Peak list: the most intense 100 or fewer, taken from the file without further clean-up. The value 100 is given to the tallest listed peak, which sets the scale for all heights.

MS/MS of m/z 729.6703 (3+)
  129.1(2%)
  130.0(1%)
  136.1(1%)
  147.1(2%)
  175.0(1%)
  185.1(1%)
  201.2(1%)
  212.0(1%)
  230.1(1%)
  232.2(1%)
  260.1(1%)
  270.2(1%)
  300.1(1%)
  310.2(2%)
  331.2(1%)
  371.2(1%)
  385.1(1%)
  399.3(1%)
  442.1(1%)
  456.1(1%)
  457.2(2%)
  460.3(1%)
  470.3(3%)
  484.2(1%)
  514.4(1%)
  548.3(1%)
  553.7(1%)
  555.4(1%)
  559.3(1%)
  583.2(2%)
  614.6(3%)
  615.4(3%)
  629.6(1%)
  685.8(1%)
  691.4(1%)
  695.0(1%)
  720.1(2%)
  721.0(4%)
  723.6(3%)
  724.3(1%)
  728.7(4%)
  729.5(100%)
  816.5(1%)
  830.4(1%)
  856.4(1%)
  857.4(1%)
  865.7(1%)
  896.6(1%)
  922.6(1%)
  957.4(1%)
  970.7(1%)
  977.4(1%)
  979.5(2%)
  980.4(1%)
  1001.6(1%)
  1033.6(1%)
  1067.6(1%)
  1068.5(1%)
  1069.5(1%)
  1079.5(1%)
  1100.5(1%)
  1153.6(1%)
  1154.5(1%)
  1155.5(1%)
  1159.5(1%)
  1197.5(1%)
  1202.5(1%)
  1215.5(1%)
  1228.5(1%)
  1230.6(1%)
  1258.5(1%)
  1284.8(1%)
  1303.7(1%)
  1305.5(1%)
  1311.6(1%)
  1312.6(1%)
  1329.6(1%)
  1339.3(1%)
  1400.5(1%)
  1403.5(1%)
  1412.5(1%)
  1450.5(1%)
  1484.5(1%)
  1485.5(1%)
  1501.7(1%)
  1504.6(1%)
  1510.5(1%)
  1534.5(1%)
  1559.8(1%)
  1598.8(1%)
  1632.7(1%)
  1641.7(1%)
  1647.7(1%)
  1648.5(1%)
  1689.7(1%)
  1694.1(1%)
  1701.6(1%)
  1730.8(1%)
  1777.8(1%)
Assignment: DNNGKVREDSDTDGQVFYK [0.99]
Mods: none; Chemical formula: C91H139N27O36; Calculated mass: 2185.9876 Da; Precursor mass error: +0.7 ppm; Share of listed intensity explained: 15%; Cleavages seen: 15 of 18
Assignments:
| m/z | ion |
|---|---|
| 129.1 | y1-H2O |
| 136.1 | imm Y |
| 147.1 | y1 |
| 201.2 | b4++ |
| 212.0 | b2-H2O |
| 230.1 | b2 |
| 310.2 | y2 |
| 371.2 | y6++ |
| 457.2 | y3 |
| 553.7 | y14+++ |
| 615.4 | y16+++ |
| 691.4 | y18+++ |
| 816.5 | b15++ |
| 830.4 | y14++ |
| 856.4 | y7 |
| 865.7 | b16++ |
| 922.6 | y16++ |
| 957.4 | y8 |
| 970.7 | y17-H2O++ |
| 979.5 | y17++ |
| 1159.5 | y10 |
| 1230.6 | b11 |
| 1403.5 | y12 |
| 1485.5 | b14-H2O |
| 1559.8 | y13 |
| 1730.8 | b16 |

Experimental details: For digestion, trypsin was used. Tandem mass spectra were obtained on Orbitrap Fusion by means of HCD fragmentation. Fragment m/z values are accurate only to about 0.5.